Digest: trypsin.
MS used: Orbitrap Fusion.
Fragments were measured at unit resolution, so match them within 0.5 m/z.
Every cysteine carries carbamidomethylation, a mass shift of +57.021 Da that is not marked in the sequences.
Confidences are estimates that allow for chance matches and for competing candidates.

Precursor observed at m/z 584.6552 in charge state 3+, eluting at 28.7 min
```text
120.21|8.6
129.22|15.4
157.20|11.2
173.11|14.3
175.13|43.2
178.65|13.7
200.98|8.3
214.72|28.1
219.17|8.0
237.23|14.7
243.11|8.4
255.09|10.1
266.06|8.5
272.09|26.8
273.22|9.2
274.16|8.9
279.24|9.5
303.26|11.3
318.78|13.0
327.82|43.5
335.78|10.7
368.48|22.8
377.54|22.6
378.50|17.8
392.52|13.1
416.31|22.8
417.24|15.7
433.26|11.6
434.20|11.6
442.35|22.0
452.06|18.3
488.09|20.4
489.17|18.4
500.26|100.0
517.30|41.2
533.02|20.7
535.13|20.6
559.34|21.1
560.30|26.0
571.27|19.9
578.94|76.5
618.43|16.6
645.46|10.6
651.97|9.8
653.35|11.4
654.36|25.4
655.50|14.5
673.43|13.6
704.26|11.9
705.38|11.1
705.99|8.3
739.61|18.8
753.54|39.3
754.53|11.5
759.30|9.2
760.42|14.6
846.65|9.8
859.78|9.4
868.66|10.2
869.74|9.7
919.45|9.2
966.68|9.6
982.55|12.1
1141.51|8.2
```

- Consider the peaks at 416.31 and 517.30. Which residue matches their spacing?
  The spacing of 100.99 matches threonine (T), whose residue mass is 101.05.

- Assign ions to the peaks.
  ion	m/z
y1	175.13
y2	274.16
y3^2+	173.11
y4	416.31
y5	517.30
y6	654.36
y6^2+	327.82
y7	753.54
y7^2+	377.54
b3^2+	214.72
b4^2+	279.24
b5^2+	335.78
b6^2+	392.52
b8^2+	500.26
b10^2+	618.43
b5-NH3	653.35
b2^2+ or y1-H2O	157.20
prec-H2O^3+	578.94
y7 isotope	754.53

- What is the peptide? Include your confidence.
  RRDELITDVHTAAVR
How sure: very high

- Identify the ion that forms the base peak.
  m/z 500.26, ion b8^2+, the first 8 residues (RRDELITD), charge 2+.

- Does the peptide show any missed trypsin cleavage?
  2, after R1 and R2.

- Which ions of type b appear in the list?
  b3, b4, b5, b6, b8 and b10.